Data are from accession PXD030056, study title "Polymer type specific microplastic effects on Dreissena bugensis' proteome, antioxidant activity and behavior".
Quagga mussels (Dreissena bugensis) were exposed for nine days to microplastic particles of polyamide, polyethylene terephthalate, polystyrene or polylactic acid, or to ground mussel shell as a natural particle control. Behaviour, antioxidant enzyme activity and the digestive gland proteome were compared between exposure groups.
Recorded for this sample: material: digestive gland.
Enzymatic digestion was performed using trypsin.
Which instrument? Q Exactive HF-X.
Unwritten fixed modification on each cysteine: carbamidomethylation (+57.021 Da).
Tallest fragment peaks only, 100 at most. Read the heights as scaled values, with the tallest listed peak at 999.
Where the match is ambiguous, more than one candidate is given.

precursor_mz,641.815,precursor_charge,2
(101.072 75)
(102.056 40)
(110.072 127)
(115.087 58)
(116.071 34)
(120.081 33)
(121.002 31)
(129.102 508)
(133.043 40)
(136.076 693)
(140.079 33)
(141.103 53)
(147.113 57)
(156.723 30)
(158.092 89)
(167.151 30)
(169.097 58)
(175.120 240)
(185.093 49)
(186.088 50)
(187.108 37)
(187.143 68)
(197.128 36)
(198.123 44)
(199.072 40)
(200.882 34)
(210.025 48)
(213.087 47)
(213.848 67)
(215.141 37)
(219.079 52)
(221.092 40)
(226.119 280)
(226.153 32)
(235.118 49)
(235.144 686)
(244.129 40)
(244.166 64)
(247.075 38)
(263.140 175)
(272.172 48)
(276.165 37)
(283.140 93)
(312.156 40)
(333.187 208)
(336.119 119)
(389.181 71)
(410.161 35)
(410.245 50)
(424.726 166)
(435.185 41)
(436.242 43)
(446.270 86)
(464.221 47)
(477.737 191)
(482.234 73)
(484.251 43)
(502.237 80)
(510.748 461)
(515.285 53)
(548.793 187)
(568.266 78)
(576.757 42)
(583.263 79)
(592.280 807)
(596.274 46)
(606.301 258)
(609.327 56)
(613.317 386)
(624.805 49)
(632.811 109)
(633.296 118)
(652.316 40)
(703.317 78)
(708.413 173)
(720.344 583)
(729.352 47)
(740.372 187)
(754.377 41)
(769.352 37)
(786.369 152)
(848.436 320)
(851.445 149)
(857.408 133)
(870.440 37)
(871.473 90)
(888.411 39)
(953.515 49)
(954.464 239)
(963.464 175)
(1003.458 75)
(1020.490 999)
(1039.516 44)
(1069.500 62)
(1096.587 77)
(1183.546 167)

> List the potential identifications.
1. VYGDKNCLGTR [0.99]

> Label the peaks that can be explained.
133.043 -> immonium C(cam); 136.076 -> immonium Y; 158.092 -> y1-NH3; 175.120 -> y1; 221.092 -> int YG; 235.144 -> a2; 244.129 -> int DK; 263.140 -> b2; 276.165 -> y2; 333.187 -> y3; 336.119 -> int YGD; 424.726 -> y7^2+; 435.185 -> b4; 446.270 -> y4; 482.234 -> y8^2+; 502.237 -> y9-NH3^2+; 510.748 -> y9^2+; 583.263 -> y10-H2O^2+; 592.280 -> y10^2+; 606.301 -> y5; 632.811 -> prec-H2O^2+; 633.296 -> prec-NH3^2+; 703.317 -> y6-NH3; 720.344 -> y6; 848.436 -> y7; 963.464 -> y8; 1003.458 -> y9-NH3; 1020.490 -> y9; 1183.546 -> y10

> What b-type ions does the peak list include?
b2 and b4.

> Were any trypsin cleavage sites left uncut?
Missed after K5; count 1.

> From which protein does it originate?
long-chain-fatty-acid--CoA ligase (DPMN_141813, A0A9D4GAP9, Dreissena polymorpha), residues 87 to 97.